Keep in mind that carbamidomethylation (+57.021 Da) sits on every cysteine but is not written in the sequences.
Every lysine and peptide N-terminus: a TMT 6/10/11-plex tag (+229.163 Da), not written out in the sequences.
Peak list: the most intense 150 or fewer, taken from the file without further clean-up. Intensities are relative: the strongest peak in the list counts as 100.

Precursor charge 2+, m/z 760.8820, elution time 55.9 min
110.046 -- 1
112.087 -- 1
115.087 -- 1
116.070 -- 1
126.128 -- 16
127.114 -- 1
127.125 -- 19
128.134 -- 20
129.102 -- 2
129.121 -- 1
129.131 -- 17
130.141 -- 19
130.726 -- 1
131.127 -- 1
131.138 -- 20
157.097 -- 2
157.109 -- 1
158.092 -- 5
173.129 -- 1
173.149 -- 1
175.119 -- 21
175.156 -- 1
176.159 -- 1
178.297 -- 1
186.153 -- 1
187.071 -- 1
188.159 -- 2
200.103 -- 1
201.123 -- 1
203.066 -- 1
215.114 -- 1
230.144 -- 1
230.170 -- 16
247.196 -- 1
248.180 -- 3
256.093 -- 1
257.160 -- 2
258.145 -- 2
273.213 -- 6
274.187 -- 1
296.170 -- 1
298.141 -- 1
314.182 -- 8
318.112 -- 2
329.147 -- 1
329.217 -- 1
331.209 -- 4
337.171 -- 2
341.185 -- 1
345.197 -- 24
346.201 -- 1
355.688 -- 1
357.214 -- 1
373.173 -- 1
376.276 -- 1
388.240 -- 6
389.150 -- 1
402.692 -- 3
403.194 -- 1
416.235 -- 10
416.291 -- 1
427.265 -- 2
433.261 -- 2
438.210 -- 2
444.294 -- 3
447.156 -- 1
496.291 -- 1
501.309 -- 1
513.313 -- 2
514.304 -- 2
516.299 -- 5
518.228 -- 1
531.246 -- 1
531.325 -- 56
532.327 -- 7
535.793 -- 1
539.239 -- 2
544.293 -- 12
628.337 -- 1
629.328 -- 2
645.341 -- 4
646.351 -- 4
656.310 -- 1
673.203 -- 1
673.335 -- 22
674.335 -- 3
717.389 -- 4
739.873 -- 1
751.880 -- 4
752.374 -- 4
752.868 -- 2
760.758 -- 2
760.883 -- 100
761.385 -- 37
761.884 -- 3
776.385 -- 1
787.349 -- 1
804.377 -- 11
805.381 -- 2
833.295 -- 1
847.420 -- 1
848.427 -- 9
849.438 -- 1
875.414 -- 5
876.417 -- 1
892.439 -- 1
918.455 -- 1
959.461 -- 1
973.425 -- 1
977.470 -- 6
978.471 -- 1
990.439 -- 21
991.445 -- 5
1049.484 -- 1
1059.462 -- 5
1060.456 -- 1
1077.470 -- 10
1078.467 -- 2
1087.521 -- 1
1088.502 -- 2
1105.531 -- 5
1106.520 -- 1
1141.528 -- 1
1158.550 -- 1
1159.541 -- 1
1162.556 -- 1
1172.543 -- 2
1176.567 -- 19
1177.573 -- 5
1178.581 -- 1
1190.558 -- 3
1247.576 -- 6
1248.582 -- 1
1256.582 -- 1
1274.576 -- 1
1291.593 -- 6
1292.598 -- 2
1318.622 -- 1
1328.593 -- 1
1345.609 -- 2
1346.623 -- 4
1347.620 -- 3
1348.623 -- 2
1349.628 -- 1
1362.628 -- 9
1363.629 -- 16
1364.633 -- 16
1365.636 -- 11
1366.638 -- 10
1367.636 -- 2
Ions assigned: 175.119 [y1 +R]; 274.187 [y2 +V]; 331.209 [y3 +G]; 444.294 [y4 +L]; 531.325 [y5 +S]; 717.389 [y7 +AD]; 848.427 [y8 +M]; 977.470 [y9 +E]; 1105.531 [y10 +Q]; 1176.567 [y11 +A]; 345.197 [b1 +D]; 416.235 [b2 +A]; 544.293 [b3 +Q]; 673.335 [b4 +E]; 804.377 [b5 +M]; 875.414 [b6 +A]; 990.439 [b7 +D]; 1077.470 [b8 +S]; 1190.558 [b9 +L]; 1247.576 [b10 +G]; 157.109 [y1-18]; 158.092 [y1-17]; 257.160 [y2-17]; 314.182 [y3-17]; 427.265 [y4-17]; 513.313 [y5-18]; 514.304 [y5-17]; 628.337 [y6-18]; 629.328 [y6-17]; 959.461 [y9-18]; 1087.521 [y10-18]; 1088.502 [y10-17]; 1158.550 [y11-18]; 656.310 [b4-17]; 787.349 [b5-17]; 1059.462 [b8-18]; 1172.543 [b9-18]; 388.240 [a2]; 516.299 [a3]; 645.341 [a4]; 776.385 [a5]; 847.420 [a6]; 1049.484 [a8]; 1162.556 [a9]; 751.880 [precursor-18^2]; 760.883 [precursor^2]; 129.102 [internal GV-28]; 157.097 [internal GV]; 173.129 [internal SL-28]; 187.071 [internal AD]; 200.103 [internal AQ]; 201.123 [internal SL]; 203.066 [internal DS]; 258.145 [internal SLG]; 318.112 [internal MAD]; 329.147 [internal AQE]; 357.214 [internal SLGV]; 373.173 [internal DSLG]; 389.150 [internal QEM]; 447.156 [internal EMAD]; 112.087 [immonium R-17]; 230.170 [whole tag]; 126.128 [reporter ion]; 127.125 [reporter ion]; 128.134 [reporter ion]; 129.131 [reporter ion]; 130.141 [reporter ion]; 131.138 [reporter ion]; 346.201 [b1 M+1]; 532.327 [y5 M+1]; 674.335 [b4 M+1]; 761.385 [precursor^2 M+1]; 761.884 [precursor^2 M+2]; 805.381 [b5 M+1]; 849.438 [y8 M+1]; 876.417 [b6 M+1]; 978.471 [y9 M+1]; 991.445 [b7 M+1]; 1060.456 [b8-18 M+1]; 1078.467 [b8 M+1]; 1177.573 [y11 M+1]; 1178.581 [y11 M+2]; 1248.582 [b10 M+1]
Sequence: DAQEMADSLGVR (99%)
Elemental formula: C59[13C]4H106N17[15N]O23S | Monoisotopic mass: 1519.7503 Da | Precursor mass error: -0.6 ppm | Intensity explained: 80%

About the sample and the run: Species listed for the study: Homo sapiens and Mus musculus. Recorded for this sample: method: TMT isobaric labelling, high pH reversed-phase fractionation, nanoLC-MS/MS DDA; fraction: fraction 7. Proteins were digested with trypsin. Which fragmentation method? HCD.